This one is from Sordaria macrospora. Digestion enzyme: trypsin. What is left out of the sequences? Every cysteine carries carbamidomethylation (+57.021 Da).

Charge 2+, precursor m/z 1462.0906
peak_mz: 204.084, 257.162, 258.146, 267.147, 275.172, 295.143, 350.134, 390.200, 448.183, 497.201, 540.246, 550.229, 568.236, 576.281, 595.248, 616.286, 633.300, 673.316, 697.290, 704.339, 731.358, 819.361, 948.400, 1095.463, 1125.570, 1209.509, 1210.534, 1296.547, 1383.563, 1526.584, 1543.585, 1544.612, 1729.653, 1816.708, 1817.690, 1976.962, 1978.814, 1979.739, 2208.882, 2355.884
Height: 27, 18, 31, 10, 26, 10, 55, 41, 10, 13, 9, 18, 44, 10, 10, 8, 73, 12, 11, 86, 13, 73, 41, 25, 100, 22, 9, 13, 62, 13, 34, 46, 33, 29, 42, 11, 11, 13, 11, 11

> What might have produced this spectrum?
{"SDFFAFNDYSWCSSNFEDAGWDQK": 0.99}

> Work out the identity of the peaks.
275.172 (y2), 390.200 (y3), 576.281 (y4), 633.300 (y5), 704.339 (y6), 819.361 (y7), 948.400 (y8), 1095.463 (y9), 1209.509 (y10), 1296.547 (y11), 1383.563 (y12), 1543.585 (y13), 1816.708 (y15), 2208.882 (y18), 2355.884 (y19), 350.134 (b3), 497.201 (b4), 568.236 (b5), 257.162 (y2-H2O), 258.146 (y2-NH3), 1526.584 (y13-NH3), 550.229 (b5-H2O), 697.290 (b6-H2O), 540.246 (a5), 267.147 (int. FF-CO), 295.143 (int. FF), 448.183 (int. AFND)

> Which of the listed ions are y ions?
y2, y3, y4, y5, y6, y7, y8, y9, y10, y11, y12, y13, y15, y18 and y19.

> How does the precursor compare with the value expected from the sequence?
Calculated m/z: 1462.0825; error: +5.6 ppm.

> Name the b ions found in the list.
b3, b4 and b5.